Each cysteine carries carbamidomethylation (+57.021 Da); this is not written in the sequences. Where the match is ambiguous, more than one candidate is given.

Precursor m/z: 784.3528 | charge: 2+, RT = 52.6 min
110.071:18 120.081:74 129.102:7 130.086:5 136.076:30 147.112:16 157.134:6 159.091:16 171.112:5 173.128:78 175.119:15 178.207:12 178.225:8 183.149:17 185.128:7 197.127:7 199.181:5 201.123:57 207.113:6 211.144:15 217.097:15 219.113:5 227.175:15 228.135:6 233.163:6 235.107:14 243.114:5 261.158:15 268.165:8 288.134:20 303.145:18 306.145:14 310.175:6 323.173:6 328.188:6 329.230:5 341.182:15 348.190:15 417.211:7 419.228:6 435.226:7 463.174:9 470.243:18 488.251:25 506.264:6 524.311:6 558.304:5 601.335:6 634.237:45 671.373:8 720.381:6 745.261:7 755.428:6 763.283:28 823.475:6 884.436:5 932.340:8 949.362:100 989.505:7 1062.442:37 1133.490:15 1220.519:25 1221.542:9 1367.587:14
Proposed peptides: {"SIFSAIWEGNCHF": 0.99}
Modifications: only the fixed ones
Chemical formula: C72H98N18O20S
Error: -1.0 ppm
Cleavages seen: 9 of 12
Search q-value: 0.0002
Precursor neutral mass: 1566.691 Da
Termini: one end was not made by the enzyme
Order not shown by the fragments: S1-I2, G9-N10, H12-F13
Explained peaks:
| m/z | ion |
|---|---|
| 110.071 | imm. H |
| 120.081 | imm. F |
| 157.134 | internal-AI-CO |
| 159.091 | imm. W |
| 173.128 | a2 |
| 185.128 | internal-AI |
| 201.123 | b2 |
| 207.113 | internal-FS-CO |
| 217.097 | internal-FS-H2O |
| 233.163 | internal-IF-CO |
| 235.107 | internal-FS |
| 261.158 | internal-IF |
| 288.134 | internal-FSA-H2O |
| 303.145 | y2 |
| 306.145 | internal-FSA |
| 348.190 | b3 |
| 417.211 | b4-H2O |
| 419.228 | internal-IFSA |
| 435.226 | b4 |
| 463.174 | y3 |
| 488.251 | b5-H2O |
| 506.264 | b5 |
| 601.335 | b6-H2O |
| 634.237 | y5 |
| 745.261 | y6-H2O |
| 763.283 | y6 |
| 932.340 | y7-NH3 |
| 949.362 | y7 |
| 1062.442 | y8 |
| 1133.490 | y9 |
| 1220.519 | y10 |
| 1221.542 | y10 M+1 |
| 1367.587 | y11 |

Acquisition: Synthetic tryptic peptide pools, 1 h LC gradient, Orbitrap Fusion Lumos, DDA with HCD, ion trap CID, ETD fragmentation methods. Sample details: run type: standard; material: synthetic tryptic peptide pool. Fragmented by HCD. Sample: chemically synthesised peptides.